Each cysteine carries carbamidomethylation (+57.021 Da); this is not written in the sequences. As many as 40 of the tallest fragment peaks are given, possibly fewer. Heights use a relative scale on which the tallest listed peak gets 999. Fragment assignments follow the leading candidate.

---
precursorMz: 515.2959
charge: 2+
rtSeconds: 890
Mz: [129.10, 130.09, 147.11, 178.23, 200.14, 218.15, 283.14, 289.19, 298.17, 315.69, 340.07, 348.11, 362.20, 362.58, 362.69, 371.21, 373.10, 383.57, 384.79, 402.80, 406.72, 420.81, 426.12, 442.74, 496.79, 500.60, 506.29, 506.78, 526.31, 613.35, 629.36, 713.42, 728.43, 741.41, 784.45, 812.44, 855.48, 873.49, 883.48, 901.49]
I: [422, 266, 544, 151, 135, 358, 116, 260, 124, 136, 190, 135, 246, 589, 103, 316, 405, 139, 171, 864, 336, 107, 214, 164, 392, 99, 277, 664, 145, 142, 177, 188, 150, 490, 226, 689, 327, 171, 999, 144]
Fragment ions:
ion	m/z
y(1)-H2O	129.10
y(1)-NH3	130.09
y(1)	147.11
y(2)-H2O	200.14
y(2)	218.15
y(3)	289.19
b(6)-H2O^2	298.17
b(7)-H2O^2	362.20
b(7)-NH3^2	362.69
b(7)^2	371.21
b(8)^2	406.72
precursor-H2O^2	506.29
precursor-NH3^2	506.78
b(5)	526.31
b(6)	613.35
b(7)	741.41
a(8)	784.45
b(8)	812.44
a(9)	855.48
y(9)	873.49
b(9)	883.48
Candidate: RALANSQAAK (confidence 99%)
Modified residues: none; Formula: C42H76N16O14; Theoretical neutral mass: 1028.5727 Da; Precursor mass error: +4.4 ppm; Matched intensity: 62%; Cleavages seen: 6 of 9; Precursor neutral mass: 1028.577 Da

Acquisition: The proteins had been digested by trypsin. Note that the data were acquired on Orbitrap Fusion Lumos with HCD fragmentation.